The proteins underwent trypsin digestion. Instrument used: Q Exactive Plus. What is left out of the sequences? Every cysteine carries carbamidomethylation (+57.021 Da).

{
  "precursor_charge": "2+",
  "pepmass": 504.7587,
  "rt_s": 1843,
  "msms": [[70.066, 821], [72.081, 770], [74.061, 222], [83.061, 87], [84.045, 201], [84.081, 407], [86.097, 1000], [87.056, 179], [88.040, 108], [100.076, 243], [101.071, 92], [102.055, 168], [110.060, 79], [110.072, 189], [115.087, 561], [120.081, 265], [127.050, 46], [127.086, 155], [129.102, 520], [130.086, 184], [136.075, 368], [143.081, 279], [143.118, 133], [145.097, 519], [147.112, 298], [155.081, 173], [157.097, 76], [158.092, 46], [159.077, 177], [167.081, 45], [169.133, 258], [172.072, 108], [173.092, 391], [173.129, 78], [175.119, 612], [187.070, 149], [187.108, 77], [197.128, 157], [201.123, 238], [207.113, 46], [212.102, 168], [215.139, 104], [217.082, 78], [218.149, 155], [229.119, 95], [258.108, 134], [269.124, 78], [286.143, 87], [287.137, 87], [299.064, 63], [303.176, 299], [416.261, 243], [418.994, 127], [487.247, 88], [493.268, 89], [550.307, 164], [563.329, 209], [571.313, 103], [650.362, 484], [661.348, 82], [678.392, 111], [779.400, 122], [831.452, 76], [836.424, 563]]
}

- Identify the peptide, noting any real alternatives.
  ATGESFLGAR [almost certain]

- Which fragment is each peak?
  86.10 Imm-L/I, 175.12 y1, 836.42 y8, 145.10 a2, 650.36 y6, 173.09 b2, 303.18 y3, 120.08 Imm-F, 416.26 y4, 74.06 Imm-T, 563.33 y5, 84.05 Imm-E-18, 155.08 b2-18, 102.06 Imm-E, 212.10 b3-18, 779.40 y7, 158.09 y1-17

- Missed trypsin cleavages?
  No missed sites.

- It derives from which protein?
  C3H1-type domain-containing protein (TGGT1_308870, S7US37), residues 596 to 605.

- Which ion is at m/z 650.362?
  m/z 650.362 corresponds to y6, i.e. the last 6 residues (SFLGAR), charge 1+.